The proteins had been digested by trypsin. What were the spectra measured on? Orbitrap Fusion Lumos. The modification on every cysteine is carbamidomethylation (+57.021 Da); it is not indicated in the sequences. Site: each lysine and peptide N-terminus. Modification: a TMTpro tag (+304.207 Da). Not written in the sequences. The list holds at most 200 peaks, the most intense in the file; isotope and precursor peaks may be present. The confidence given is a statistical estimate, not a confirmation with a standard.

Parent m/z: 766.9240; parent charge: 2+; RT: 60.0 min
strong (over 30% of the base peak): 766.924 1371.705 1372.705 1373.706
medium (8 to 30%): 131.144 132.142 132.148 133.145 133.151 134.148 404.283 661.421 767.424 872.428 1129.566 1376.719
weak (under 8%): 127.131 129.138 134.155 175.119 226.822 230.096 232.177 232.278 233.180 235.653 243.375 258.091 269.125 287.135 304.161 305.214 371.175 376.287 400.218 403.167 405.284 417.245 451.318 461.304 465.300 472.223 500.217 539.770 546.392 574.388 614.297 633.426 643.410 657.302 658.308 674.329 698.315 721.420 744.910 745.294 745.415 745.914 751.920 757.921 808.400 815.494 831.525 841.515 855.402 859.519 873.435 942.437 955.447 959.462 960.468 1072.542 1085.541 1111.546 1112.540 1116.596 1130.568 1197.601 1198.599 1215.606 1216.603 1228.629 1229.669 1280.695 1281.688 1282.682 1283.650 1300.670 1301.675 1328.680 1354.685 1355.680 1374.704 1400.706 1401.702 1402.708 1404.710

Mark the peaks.
tag reporter = 127.131; tag reporter = 129.138; tag reporter = 131.144; tag reporter = 132.142; tag reporter = 132.148; tag reporter = 133.145; tag reporter = 133.151; tag reporter = 134.148; tag reporter = 134.155; y1 = 175.119; int(PC-CO) = 230.096; int(PC) = 258.091; y2-NH3 = 287.135; y2 = 304.161; whole tag = 305.214; int(PCL) = 371.175; a1 = 376.287; y3-NH3 = 400.218; int(CLE) = 403.167; b1 = 404.283; b1 isotope = 405.284; y3 = 417.245; b2 = 461.304; int(TPCL) = 472.223; int(PCLE) = 500.217; a3 = 546.392; b3 = 574.388; a4 = 633.426; b4-H2O = 643.410; y5-NH3 = 657.302; y5-NH3 isotope = 658.308; b4 = 661.421; y5 = 674.329; int(PTPCLE) = 698.315; prec-H2O^2+ = 757.921; prec^2+ = 766.924; prec^2+ isotope = 767.424; a6 = 831.525; b6-H2O = 841.515; y7-NH3 = 855.402; b6 = 859.519; y7 = 872.428; y7 isotope = 873.435; y8-NH3 = 942.437; y8 = 959.462; y8 isotope = 960.468; y9 = 1072.542; y10-H2O = 1111.546; y10-H2O isotope = 1112.540; b8 = 1116.596; y10 = 1129.566; y10 isotope = 1130.568

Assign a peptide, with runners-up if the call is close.
VGLSPTPCLER
Confidence: high

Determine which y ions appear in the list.
y1, y2, y3, y5, y7, y8, y9 and y10.